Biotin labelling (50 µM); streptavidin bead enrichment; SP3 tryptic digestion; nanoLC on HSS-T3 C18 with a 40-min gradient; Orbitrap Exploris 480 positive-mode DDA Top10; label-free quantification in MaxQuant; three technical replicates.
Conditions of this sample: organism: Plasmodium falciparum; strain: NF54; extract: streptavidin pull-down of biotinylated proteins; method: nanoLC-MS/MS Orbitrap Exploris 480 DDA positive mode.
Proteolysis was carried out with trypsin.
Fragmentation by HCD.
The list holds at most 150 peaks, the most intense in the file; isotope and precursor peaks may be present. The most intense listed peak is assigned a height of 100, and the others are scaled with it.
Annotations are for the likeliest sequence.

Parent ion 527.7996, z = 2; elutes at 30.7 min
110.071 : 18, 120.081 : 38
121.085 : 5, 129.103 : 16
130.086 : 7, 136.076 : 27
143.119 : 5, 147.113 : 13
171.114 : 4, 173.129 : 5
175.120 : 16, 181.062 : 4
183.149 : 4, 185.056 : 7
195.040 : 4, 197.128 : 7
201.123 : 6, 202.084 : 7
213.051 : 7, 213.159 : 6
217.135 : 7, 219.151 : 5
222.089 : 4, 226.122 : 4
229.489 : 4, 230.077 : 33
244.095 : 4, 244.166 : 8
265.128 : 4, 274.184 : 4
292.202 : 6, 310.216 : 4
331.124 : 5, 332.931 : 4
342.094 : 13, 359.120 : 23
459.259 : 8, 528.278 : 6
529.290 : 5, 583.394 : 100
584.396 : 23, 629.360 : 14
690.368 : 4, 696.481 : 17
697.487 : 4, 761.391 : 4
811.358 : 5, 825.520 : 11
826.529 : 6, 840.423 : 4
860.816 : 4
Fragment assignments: 175.12 y1, 197.13 internal PV, 202.08 a2, 213.05 b2-NH3, 213.16 internal VL, 230.08 b2, 244.10 internal NE, 274.18 y2, 292.20 y5++, 331.12 a3, 342.09 b3-NH3, 359.12 b3, 583.39 y5, 584.40 y5 M+1, 696.48 y6, 697.49 y6 M+1, 825.52 y7, 826.53 y7 M+1
Candidates:
#1 DNELPVLVR | very high, 99%
Formula: C46H79N13O15
Calculated mass: 1053.5819 Da
Share of listed intensity explained: 53%
Observed mass: 1053.585 Da
Order taken from the database: D1-N2, P5-L7